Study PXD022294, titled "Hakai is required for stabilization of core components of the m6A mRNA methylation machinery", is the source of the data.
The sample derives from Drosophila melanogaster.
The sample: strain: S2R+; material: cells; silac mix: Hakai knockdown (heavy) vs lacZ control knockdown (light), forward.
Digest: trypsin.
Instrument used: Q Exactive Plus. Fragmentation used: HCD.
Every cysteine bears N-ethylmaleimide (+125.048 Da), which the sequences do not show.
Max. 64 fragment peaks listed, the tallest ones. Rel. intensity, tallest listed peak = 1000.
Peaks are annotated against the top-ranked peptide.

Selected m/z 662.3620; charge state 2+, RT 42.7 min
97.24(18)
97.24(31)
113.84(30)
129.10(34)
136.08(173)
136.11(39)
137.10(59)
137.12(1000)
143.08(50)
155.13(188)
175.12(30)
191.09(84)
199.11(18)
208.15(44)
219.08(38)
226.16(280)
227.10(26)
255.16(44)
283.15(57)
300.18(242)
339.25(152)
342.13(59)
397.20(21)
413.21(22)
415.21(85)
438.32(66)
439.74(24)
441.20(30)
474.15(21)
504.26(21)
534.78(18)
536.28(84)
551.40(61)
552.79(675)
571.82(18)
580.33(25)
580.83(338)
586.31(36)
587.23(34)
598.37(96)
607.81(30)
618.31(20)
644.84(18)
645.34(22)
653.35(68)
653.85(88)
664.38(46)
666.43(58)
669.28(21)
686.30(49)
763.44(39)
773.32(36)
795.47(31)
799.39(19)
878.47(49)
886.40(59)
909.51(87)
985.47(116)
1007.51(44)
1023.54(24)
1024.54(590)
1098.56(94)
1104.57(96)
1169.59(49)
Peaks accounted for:
155.13 y1
226.16 y2
339.25 y3
438.32 y4
551.40 y5
666.43 y6
795.47 y7
909.51 y8
1024.54 y9
580.83 y10(2+)
300.18 b2
415.21 b3
773.32 b6
886.40 b7
985.47 b8
1098.56 b9
1169.59 b10
137.12 y1-H2O
208.15 y2-H2O
1007.51 y9-NH3
504.26 y9-NH3(2+)
571.82 y10-H2O(2+)
283.15 b2-NH3
397.20 b3-H2O
653.35 precursor-H2O(2+)
653.85 precursor-NH3(2+)
474.15 int DNED
136.08 Imm-Y
Shortlist:
1) YK[+8.0142]DNEDIVIAK[+8.0142] (near certain, 99%)
Molecular formula: C46[13C]12H94N10[15N]4O20
Monoisotopic mass: 1322.7053 Da
Species: Drosophila melanogaster
Measured neutral mass: 1322.709 Da
Order not shown by the fragments: none